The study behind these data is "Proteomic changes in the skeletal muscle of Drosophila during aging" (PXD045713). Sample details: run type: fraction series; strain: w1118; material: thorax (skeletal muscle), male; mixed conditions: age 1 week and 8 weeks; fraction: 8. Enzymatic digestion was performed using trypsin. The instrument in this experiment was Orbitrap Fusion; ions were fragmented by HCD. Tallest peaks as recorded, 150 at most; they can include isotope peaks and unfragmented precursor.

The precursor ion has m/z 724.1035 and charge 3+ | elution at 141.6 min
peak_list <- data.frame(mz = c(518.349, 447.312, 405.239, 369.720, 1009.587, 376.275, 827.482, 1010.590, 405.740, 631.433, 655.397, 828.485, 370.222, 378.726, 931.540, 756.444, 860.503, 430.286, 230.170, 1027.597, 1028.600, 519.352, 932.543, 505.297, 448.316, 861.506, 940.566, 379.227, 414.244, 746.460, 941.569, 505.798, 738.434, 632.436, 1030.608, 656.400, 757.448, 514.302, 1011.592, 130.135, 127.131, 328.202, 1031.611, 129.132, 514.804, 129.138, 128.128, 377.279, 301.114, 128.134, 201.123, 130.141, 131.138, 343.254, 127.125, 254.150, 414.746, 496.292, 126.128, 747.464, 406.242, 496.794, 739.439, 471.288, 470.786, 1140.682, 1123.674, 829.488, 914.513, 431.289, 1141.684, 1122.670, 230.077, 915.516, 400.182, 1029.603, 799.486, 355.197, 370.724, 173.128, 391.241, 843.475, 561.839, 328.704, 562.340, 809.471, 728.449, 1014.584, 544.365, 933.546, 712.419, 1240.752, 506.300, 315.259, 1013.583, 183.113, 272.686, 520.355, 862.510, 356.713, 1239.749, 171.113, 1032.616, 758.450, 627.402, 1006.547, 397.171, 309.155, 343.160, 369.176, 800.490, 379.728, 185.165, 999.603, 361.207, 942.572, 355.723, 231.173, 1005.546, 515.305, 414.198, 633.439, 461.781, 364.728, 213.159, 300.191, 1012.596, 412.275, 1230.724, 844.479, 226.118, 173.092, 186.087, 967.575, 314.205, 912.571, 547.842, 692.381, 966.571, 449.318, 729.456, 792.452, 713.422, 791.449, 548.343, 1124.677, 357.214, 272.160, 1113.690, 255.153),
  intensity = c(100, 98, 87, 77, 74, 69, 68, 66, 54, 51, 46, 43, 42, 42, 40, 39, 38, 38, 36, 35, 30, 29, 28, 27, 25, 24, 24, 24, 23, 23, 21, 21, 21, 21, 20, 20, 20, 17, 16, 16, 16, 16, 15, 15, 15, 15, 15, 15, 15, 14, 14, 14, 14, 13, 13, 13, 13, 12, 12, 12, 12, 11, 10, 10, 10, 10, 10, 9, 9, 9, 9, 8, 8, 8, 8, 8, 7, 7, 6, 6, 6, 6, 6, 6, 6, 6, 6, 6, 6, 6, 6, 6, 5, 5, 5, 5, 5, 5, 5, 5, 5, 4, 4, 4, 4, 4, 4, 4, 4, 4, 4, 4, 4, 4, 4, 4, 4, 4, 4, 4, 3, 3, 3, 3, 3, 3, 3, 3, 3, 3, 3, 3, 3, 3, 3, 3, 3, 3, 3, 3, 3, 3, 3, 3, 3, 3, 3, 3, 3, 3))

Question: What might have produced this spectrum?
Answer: {"(+229.16)-ISPQTALSIVANDLAAK(+229.16)": "90%"}

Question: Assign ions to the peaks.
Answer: 376.275 [y1] | 447.312 [y2] | 518.349 [y3] | 631.433 [y4] | 746.460 [y5] | 860.503 [y6] | 931.540 [y7] | 1030.608 [y8] | 1230.724 [y10] | 914.513 [y16 2+] | 343.254 [b1] | 430.286 [b2] | 655.397 [b4] | 756.444 [b5] | 827.482 [b6] | 940.566 [b7] | 1027.597 [b8] | 1140.682 [b9] | 1239.749 [b10] | 728.449 [y5-H2O] | 364.728 [y5-H2O 2+] | 843.475 [y6-NH3] | 1013.583 [y8-NH3] | 412.275 [b2-H2O] | 738.434 [b5-H2O] | 809.471 [b6-H2O] | 1009.587 [b8-H2O] | 1122.670 [b9-H2O] | 315.259 [a1] | 627.402 [a4] | 799.486 [a6] | 912.571 [a7] | 999.603 [a8] | 171.113 [internal-VA] | 173.092 [internal-TA] | 173.128 [internal-LS-CO] | 183.113 [internal-LS-H2O] | 185.165 [internal-IV-CO] | 186.087 [internal-AN] | 201.123 [internal-LS] | 213.159 [internal-IV] | 226.118 [internal-PQ] | 230.077 [internal-ND] | 254.150 [internal-ALS-H2O] | 272.160 [internal-ALS] | 300.191 [internal-SIV] | 301.114 [internal-AND] | 314.205 [internal-LSI] | 343.160 [internal-NDL] | 400.182 [internal-VAND] | 414.198 [internal-SPQT] | 230.170 [whole tag] | 126.128 [reporter] | 127.125 [reporter] | 127.131 [reporter] | 128.128 [reporter] | 128.134 [reporter] | 129.132 [reporter] | 129.138 [reporter] | 130.135 [reporter] | 130.141 [reporter] | 131.138 [reporter] | 231.173 [whole tag isotope] | 255.153 [internal-ALS-H2O isotope] | 377.279 [y1 isotope] | 431.289 [b2 isotope] | 448.316 [y2 isotope] | 449.318 [y2 2nd isotope] | 519.352 [y3 isotope] | 520.355 [y3 2nd isotope] | 632.436 [y4 isotope] | 633.439 [y4 2nd isotope] | 656.400 [b4 isotope] | 729.456 [y5-H2O isotope] | 739.439 [b5-H2O isotope] | 747.464 [y5 isotope] | 757.448 [b5 isotope] | 758.450 [b5 2nd isotope] | 800.490 [a6 isotope] | 828.485 [b6 isotope] | 829.488 [b6 2nd isotope] | 844.479 [y6-NH3 isotope] | 861.506 [y6 isotope] | 862.510 [y6 2nd isotope] | 932.543 [y7 isotope] | 933.546 [y7 2nd isotope] | 941.569 [b7 isotope] | 942.572 [b7 2nd isotope] | 1010.590 [b8-H2O isotope] | 1011.592 [b8-H2O 2nd isotope] | 1012.596 [b8-H2O 3rd isotope] | 1014.584 [y8-NH3 isotope] | 1028.600 [b8 isotope] | 1029.603 [b8 2nd isotope] | 1031.611 [y8 isotope] | 1032.616 [y8 2nd isotope] | 1123.674 [b9-H2O isotope] | 1124.677 [b9-H2O 2nd isotope] | 1141.684 [b9 isotope] | 1240.752 [b10 isotope]

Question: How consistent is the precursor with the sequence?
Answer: Using the theoretical m/z of 724.0998, one obtains an error of +5.2 ppm.